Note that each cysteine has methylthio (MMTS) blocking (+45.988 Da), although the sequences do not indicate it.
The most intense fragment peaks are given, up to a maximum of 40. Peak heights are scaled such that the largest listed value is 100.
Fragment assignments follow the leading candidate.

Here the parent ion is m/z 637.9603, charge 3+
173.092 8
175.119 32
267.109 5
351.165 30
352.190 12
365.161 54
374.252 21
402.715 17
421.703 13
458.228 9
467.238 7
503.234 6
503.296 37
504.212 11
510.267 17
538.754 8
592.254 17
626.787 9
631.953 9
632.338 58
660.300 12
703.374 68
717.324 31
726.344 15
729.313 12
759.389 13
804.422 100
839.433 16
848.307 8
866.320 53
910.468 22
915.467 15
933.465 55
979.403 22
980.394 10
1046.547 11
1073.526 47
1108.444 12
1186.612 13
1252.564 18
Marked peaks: 175.119 is y1 +R | 374.252 is y3 +AK | 503.296 is y4 +E | 632.338 is y5 +E | 703.374 is y6 +A | 352.190 is y6(2+) | 804.422 is y7 +T | 402.715 is y7(2+) | 933.465 is y8 +E | 467.238 is y8(2+) | 1046.547 is y9 +L | 1252.564 is y11 +GC | 626.787 is y11(2+) | 504.212 is b4 | 660.300 is b6 +GV | 717.324 is b7 +G | 866.320 is b8 +C | 979.403 is b9 +L | 1108.444 is b10 +E | 458.228 is y8-18(2+) | 848.307 is b8-18 | 631.953 is precursor-18(3+) | 173.092 is internal TA
Peptide call: KMEDGVGCLETAEEAKR (0.99)
Modified residues: only the fixed ones
Matched intensity: 67%
Cleavages seen: 11 of 16
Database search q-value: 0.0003
Precursor neutral mass: 1910.859 Da
Order not shown by the fragments: K1-D4, G5-V6, A15-K16

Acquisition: Derived from Mus musculus. Biotinylated lnc-GD2H RNA pulldown from C2C12 protein extract with streptavidin magnetic beads; SDS-PAGE, Coomassie-stained differential band excised, in-gel digestion; LC-MS/MS on Q Exactive; UniProt search. Sample details: strain: C2C12; material: myoblast cell protein extract; treatment: biotinylated lnc-GD2H RNA pulldown; extract: streptavidin RNA pulldown, excised gel band. Protease used: trypsin. Data acquired on Q Exactive.